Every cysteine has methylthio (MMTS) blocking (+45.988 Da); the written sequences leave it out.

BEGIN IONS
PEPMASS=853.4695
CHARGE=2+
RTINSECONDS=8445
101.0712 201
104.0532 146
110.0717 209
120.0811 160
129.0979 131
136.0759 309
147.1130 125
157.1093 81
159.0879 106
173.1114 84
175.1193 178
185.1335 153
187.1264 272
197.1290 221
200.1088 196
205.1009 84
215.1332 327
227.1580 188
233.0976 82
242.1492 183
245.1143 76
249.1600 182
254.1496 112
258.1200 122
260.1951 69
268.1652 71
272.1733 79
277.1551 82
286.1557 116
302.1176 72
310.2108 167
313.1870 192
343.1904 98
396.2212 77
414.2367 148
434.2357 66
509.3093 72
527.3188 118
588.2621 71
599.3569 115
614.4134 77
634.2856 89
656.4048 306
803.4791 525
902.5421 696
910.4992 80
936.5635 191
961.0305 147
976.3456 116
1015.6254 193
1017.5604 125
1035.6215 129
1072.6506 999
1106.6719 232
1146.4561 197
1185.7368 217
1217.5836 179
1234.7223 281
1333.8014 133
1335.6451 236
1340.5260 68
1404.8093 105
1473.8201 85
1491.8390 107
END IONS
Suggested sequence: MTSSNLGIVFGPTLLR
P(correct): 99%
Other contenders: none in contention
Modifications: none; Chemical formula: C76H128N20O22S; Error: +0.7 ppm; Explained intensity: 35%; Cleavages seen: 8 of 15; Taxon: Gallus gallus; Measured neutral mass: 1704.924 Da; Order not fixed by the main ion series: M1-T2, S3-N5, G11-L15
Fragment assignments:
* 104.0532 = imm. M
* 120.0811 = imm. F
* 157.1093 = y(1)-H2O+
* 175.1193 = y(1)+
* 205.1009 = a(2)+
* 233.0976 = b(2)+
* 302.1176 = b(3)-H2O+
* 634.2856 = b(6)+
* 656.4048 = y(6)+
* 803.4791 = y(7)+
* 902.5421 = y(8)+
* 1015.6254 = y(9)+
* 1072.6506 = y(10)+
* 1185.7368 = y(11)+
* 1473.8201 = y(14)+

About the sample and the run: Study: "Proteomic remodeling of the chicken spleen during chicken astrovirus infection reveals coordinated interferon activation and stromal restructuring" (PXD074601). The sample analysed here came from Gallus gallus. Recorded for this sample: strain: specific-pathogen-free White Leghorn; material: spleen; time: 4 days post-infection. The protease used was trypsin. Tandem mass spectra were obtained on Q Exactive.